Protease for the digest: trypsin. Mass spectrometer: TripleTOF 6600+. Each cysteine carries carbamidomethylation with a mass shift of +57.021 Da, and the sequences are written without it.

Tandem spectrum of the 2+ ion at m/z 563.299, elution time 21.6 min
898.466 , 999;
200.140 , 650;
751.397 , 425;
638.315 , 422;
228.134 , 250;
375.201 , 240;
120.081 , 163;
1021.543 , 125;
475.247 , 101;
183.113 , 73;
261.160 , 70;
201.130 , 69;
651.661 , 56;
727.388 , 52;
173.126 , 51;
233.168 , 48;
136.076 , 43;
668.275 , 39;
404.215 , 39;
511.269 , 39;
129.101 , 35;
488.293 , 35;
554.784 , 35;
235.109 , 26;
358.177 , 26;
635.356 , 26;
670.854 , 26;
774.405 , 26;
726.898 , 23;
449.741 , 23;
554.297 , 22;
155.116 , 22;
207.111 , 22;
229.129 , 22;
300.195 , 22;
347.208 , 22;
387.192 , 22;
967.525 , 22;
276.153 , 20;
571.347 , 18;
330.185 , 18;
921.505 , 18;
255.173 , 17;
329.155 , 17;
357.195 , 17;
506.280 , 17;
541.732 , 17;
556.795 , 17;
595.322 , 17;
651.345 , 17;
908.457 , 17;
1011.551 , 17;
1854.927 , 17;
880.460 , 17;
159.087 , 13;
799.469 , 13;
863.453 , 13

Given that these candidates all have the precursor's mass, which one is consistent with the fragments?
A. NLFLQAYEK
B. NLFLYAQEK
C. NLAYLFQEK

It's B: NLFLYAQEK.

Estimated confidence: near certain, 99%
Fragment assignments: 276.15 y2 | 404.22 y3 | 475.25 y4 | 638.32 y5 | 751.40 y6 | 898.47 y7 | 449.74 y7^2 | 1011.55 y8 | 506.28 y8^2 | 228.13 b2 | 375.20 b3 | 488.29 b4 | 651.35 b5 | 129.10 y1-18 | 387.19 y3-17 | 880.46 y7-18 | 357.20 b3-18 | 358.18 b3-17 | 200.14 a2 | 347.21 a3 | 554.30 precursor-18^2 | 554.78 precursor-17^2 | 235.11 YA internal | 261.16 LF internal | 120.08 immonium F | 136.08 immonium Y